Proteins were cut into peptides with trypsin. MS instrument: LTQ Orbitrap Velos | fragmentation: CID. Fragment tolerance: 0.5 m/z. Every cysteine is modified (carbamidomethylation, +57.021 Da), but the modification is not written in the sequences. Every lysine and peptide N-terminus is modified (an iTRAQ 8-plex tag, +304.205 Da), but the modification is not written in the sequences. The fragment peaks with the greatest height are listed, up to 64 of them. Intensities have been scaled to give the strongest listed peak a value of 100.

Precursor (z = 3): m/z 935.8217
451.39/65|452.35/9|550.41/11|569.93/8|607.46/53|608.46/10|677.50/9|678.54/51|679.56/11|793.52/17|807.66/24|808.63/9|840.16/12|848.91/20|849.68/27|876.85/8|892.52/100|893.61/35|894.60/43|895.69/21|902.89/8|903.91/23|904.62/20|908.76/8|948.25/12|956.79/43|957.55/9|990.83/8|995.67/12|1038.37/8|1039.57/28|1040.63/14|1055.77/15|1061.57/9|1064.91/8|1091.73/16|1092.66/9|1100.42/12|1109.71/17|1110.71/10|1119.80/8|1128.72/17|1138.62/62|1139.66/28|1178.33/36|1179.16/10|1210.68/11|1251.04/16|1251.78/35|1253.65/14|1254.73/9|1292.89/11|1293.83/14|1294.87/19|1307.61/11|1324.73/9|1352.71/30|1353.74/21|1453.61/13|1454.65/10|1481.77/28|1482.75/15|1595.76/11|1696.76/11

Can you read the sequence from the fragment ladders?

The neutral mass calculated from the precursor m/z 935.8217 and charge 3+ is 2804.443 Da.

Starting from water plus a proton (19.018), the y series reads from the C-terminus:
y1 451.39: +432.37 = K(+304.21)
y2 550.41: +99.02 = V
y3 607.46: +57.05 = G
y4 678.54: +71.08 = A
y5 807.66: +129.12 = E
y6 894.60: +86.94 = S
y7 995.67: +101.07 = T
y8 1109.71: +114.04 = N
y9 1210.68: +100.97 = T
y10 1324.73: +114.05 = N
Difference between MH+ and the last y ion: 1480.72 = a gap that this step does not resolve

b series, read from the N-terminus, beginning at a proton (1.007):
b(n) 793.52: +792.51 = a gap that this step does not resolve
b(n) 892.52: +99.00 = V
b(n) 1039.57: +147.05 = F
b(n) 1138.62: +99.05 = V
b(n) 1253.65: +115.03 = D
b(n) 1352.71: +99.06 = V
b(n) 1481.77: +129.06 = E
b(n) 1595.76: +113.99 = N
b(n) 1696.76: +101.00 = T

These singly charged ions give only part of the sequence: [792.51]VFVDVENTNTSEAGVK.

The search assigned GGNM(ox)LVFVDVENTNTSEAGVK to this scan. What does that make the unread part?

(itraq8)-GGNM(ox)L accounts for the 792.51 gap (calc. 792.411).
Calculated mass 2804.448 Da; observed 2804.443 Da.

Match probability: 99%
Fragment ions:
451.39  y1
452.35  y1 iso1
550.41  y2
569.93  b8(2+)
607.46  y3
608.46  y3 iso1
678.54  y4
679.56  y4 iso1
793.52  b5
807.66  y5
808.63  y5 iso1
840.16  b13-18(2+)
848.91  b13(2+)
892.52  b6
893.61  b6 iso1
894.60  y6
895.69  y6 iso1
956.79  b15(2+)
990.83  b16-18(2+)
995.67  y7
1039.57  b7
1040.63  b7 iso1
1055.77  b17-18(2+)
1064.91  b17(2+)
1100.42  b18(2+)
1109.71  y8
1119.80  b19-18(2+)
1138.62  b8
1139.66  b8 iso1
1178.33  b20(2+)
1210.68  y9
1253.65  b9
1254.73  b9 iso1
1324.73  y10
1352.71  b10
1353.74  b10 iso1
1481.77  b11
1482.75  b11 iso1
1595.76  b12
1696.76  b13